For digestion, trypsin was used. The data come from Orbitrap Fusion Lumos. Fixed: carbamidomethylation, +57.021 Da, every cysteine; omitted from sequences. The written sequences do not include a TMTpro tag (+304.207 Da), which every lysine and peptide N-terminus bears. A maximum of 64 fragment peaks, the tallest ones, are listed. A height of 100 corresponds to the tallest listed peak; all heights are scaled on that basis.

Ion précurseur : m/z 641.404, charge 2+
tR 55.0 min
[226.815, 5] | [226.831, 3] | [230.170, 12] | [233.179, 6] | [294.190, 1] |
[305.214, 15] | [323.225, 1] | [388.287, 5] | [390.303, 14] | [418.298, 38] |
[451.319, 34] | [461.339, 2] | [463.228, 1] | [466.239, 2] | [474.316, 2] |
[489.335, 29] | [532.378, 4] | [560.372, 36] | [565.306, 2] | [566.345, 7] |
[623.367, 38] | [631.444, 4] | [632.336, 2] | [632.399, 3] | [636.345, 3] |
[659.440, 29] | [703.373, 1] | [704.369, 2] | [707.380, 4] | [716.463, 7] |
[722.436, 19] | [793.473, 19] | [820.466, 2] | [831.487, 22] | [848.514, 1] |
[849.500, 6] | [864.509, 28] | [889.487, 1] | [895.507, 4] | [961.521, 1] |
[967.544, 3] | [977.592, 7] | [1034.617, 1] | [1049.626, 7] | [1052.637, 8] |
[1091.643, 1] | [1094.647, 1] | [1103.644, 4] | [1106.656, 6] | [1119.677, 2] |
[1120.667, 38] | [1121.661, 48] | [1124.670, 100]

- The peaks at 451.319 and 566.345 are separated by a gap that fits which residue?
  A gap of 115.026 fits aspartate (D), residue mass 115.027.

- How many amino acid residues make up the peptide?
  7 residues.

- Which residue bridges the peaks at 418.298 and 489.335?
  A residue mass of 71.037, that of alanine (A), matches the observed gap of 71.037.

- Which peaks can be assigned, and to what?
  305.214 -> intact tag; 390.303 -> a1; 418.298 -> b1; 451.319 -> y1; 461.339 -> a2; 489.335 -> b2; 532.378 -> a3; 560.372 -> b3; 566.345 -> y2; 623.367 -> y3; 631.444 -> a4; 632.399 -> precursor-H2O++; 659.440 -> b4; 716.463 -> b5; 722.436 -> y4; 793.473 -> y5; 831.487 -> b6; 864.509 -> y6

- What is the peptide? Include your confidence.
  LAAVGDK
Certainty: near certain
Next best: n/a

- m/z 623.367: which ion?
  The m/z 623.367 peak is y3, meaning the last 3 residues (GDK), charge 1+.

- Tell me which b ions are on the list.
  b1, b2, b3, b4, b5 and b6.

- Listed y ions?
  y1, y2, y3, y4, y5 and y6.

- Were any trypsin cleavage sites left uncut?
  There are none.